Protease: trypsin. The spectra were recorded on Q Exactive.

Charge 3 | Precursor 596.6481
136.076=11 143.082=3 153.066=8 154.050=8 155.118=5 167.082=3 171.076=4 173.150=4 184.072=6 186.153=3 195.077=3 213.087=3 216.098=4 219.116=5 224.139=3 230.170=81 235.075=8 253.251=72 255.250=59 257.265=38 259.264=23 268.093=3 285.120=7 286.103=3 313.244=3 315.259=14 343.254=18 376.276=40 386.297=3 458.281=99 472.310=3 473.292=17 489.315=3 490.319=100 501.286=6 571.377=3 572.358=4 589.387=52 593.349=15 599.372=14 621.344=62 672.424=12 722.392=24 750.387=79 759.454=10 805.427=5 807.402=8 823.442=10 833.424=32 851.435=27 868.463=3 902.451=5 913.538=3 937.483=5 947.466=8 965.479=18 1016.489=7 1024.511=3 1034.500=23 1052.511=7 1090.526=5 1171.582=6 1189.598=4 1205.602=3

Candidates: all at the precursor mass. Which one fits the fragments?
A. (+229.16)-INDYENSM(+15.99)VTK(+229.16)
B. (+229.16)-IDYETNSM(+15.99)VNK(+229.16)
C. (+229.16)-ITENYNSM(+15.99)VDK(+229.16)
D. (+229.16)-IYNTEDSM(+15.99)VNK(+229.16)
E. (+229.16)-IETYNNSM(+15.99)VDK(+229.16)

Option B. Tally of matched b and y ions: 2 for A, 10 for B, 2 for C, 7 for D and 3 for E.

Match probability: 99%
Peak assignments: imm. Y = 136.076 | internal TN = 216.098 | whole tag = 230.170 | internal SM(+15.99) = 235.075 | a1 = 315.259 | b1 = 343.254 | y1 = 376.276 | b2 = 458.281 | y2-H2O = 472.310 | y2-NH3 = 473.292 | y2 = 490.319 | y3-H2O = 571.377 | y3-NH3 = 572.358 | y3 = 589.387 | a3 = 593.349 | b3 = 621.344 | y4-CH4SO = 672.424 | a4 = 722.392 | b4 = 750.387 | y5-CH4SO = 759.454 | a5 = 823.442 | b5-H2O = 833.424 | b5 = 851.435 | a6 = 937.483 | b6-H2O = 947.466 | b6 = 965.479 | a7 = 1024.511 | b7-H2O = 1034.500 | b7 = 1052.511